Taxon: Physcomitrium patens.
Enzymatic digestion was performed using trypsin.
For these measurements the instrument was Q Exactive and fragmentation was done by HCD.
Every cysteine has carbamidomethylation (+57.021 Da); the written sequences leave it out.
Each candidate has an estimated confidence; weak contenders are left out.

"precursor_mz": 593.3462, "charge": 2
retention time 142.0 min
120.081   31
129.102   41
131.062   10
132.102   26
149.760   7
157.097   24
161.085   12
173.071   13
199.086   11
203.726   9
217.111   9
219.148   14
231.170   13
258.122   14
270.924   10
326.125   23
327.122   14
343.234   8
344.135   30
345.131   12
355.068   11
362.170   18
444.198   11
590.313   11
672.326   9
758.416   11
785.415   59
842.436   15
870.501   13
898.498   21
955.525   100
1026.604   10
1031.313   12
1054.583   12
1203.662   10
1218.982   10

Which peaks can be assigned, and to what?
  132.102 y1 +L
  231.170 y2 +V
  672.326 b6
  785.415 b7 +L
  898.498 b8 +I
  955.525 b9 +G
  1054.583 b10 +V
  870.501 a8

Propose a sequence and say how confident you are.
LREEGSLIGVL, 99%

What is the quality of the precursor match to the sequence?
The mass error is +1.1 ppm, as the calculated m/z is 593.3455.

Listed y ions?
y1 and y2.